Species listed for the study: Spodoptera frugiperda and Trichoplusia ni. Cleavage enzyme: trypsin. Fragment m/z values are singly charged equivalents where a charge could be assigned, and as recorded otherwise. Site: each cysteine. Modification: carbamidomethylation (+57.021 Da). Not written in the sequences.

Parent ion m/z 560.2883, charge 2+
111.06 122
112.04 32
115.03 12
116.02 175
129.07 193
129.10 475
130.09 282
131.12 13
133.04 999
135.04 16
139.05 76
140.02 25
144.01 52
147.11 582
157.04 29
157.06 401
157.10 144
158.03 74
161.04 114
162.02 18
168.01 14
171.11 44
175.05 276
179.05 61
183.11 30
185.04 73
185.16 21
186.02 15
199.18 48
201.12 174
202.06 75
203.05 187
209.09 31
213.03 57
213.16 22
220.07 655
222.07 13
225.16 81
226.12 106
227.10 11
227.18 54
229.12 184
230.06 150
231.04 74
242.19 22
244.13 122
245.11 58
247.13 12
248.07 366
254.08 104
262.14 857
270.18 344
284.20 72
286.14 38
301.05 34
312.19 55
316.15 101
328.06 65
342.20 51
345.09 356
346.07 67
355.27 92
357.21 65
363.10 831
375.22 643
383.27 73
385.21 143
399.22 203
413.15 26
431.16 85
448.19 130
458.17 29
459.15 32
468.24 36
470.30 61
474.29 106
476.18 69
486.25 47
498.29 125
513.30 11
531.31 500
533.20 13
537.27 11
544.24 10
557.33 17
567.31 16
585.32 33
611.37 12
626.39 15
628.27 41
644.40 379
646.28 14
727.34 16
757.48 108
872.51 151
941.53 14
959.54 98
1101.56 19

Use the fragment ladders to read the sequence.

Precursor: m/z 560.2883; charge: 2+; neutral mass: 1118.562 Da.

y series, read from the C-terminus, beginning at water plus a proton (19.018):
y1 147.11: +128.09 = K
y2 262.14: +115.03 = D
y3 375.22: +113.08 = L/I
y4 474.29: +99.07 = V
y5 531.31: +57.02 = G
y6 644.40: +113.09 = L/I
y7 757.48: +113.08 = L/I
y8 872.51: +115.03 = D
y9 959.54: +87.03 = S
Intact peptide (MH+) less the final y ion: 160.03 = C(+57.02)

The b ions, taken from the N-terminus, build up from a proton (1.007):
b2 248.07: +247.06 = a gap that may be C(+57.02) + S (this step gives no order)
b3 363.10: +115.03 = D
b4 476.18: +113.08 = L/I
b6 646.28: +170.10 = a gap that may be A + V, or G + L/I (this step gives no order)

We match the spectrum to CSDILGVLDK, calculated mass 1118.564 Da. The ladders do not distinguish L from I.

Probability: 99%
Fragment assignments:
mz,ion
129.10,y1-18
130.09,y1-17
133.04,a1
147.11,y1
157.10,int. GV
171.11,int. LG
185.16,int. VL-28
199.18,int. IL-28
201.12,int. DI-28
213.16,int. VL
220.07,a2
227.18,int. IL
229.12,int. DI
230.06,b2-18
244.13,y2-18
245.11,y2-17
248.07,b2
262.14,y2
270.18,int. LGV
284.20,int. ILG
316.15,int. SDI
342.20,int. DIL
345.09,b3-18
357.21,y3-18
363.10,b3
375.22,y3
383.27,int. ILGV
385.21,int. GVLD
399.22,int. DILG
448.19,a4
458.17,b4-18
474.29,y4
476.18,b4
513.30,y5-18
531.31,y5
626.39,y6-18
628.27,b6-18
644.40,y6
646.28,b6
727.34,b7-18
757.48,y7
872.51,y8
941.53,y9-18
959.54,y9